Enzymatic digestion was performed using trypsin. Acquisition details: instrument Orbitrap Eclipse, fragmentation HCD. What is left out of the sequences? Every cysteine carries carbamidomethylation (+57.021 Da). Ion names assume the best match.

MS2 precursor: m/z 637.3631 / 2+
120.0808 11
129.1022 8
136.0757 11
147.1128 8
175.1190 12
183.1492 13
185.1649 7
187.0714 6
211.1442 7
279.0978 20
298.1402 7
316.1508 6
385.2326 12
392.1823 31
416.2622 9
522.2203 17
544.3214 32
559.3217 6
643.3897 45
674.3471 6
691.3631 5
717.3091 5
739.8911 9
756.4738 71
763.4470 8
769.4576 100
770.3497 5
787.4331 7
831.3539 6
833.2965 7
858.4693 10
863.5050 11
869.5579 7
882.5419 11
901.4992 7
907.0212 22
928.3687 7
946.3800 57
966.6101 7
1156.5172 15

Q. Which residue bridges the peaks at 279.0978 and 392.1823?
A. The gap is 113.0845, which matches leucine or isoleucine (L/I), residue mass 113.0841.

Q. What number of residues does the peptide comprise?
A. Number of residues: 11.

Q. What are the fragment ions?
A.
175.1190,y1
559.3217,y5
769.4576,y7
385.2326,y7++
882.5419,y8
279.0978,b2
392.1823,b3
136.0757,immonium Y

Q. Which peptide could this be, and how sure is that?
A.
  YDILPLSPLSR [99%]

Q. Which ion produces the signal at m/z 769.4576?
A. The ion observed at m/z 769.4576 is y7. It represents the last 7 residues (PLSPLSR), charge 1+.

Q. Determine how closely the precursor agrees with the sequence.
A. The error is +3.0 ppm relative to the theoretical m/z of 637.3612.

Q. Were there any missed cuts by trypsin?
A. It has none.

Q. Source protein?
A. CTD nuclear envelope phosphatase 1 (Ctdnep1, A0A9J7JYW1), residues 43 to 53; number of other genes with the same peptide: 1.